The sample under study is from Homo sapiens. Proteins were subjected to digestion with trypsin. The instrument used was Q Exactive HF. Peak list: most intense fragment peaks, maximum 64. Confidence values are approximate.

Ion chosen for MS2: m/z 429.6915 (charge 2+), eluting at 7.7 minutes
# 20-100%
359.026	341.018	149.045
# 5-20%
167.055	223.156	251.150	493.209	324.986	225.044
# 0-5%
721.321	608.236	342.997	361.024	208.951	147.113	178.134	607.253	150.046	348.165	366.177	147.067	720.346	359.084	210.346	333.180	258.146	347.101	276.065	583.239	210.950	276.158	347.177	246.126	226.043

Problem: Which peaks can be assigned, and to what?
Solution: 147.113 is y1 +K, 493.209 is y4 +DAC(cam), 608.236 is y5 +D, 721.321 is y6 +L, 251.150 is b2 +HL, 366.177 is b3 +D, 348.165 is b3-18, 223.156 is a2

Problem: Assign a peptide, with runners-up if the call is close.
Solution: HLDDAC(cam)K
How sure: 98%

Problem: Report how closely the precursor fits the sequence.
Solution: From the calculated m/z, 429.6924, an error of -2.0 ppm follows.

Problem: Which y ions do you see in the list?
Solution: y1, y4, y5 and y6.